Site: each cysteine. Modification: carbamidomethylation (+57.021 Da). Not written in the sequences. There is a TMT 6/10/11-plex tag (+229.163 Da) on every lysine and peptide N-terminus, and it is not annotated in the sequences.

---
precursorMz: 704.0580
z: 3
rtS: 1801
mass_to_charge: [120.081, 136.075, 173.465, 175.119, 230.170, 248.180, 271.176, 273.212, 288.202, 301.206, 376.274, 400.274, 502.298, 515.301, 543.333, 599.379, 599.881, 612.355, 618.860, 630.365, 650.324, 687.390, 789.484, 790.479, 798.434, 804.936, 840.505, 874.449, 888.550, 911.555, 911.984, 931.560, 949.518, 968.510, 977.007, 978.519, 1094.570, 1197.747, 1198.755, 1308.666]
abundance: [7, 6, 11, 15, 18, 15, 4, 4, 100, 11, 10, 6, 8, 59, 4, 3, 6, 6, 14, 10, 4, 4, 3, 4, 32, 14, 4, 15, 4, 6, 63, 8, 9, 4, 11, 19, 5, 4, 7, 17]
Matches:
* AVDPFDYVKDVDIR (prob. 0.99)
Molecular formula: C91[13C]8H154N20[15N]2O28 | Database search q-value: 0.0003 | Organism: Chaetomium thermophilum | Order taken from the database: F5-D6, Y7-D10, V11-D12
Peak assignments: imm(F) (120.08); imm(Y) (136.08); y1 (175.12); whole tag (230.17); y2-NH3 (271.18); a1 (273.21); y2 (288.20); b1 (301.21); b2 (400.27); y4 (502.30); b3 (515.30); b4 (612.36); y8²⁺ (618.86); internal KDVD (687.39); y11²⁺ (798.43); b10²⁺ (804.94); b6 (874.45); b12²⁺ (911.98)

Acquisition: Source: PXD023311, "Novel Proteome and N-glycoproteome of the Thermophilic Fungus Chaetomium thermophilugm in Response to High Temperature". The origin of the sample is Thermochaetoides thermophila. The proteins had been digested by trypsin. Recorded with HCD fragmentation (instrument: Q Exactive Plus).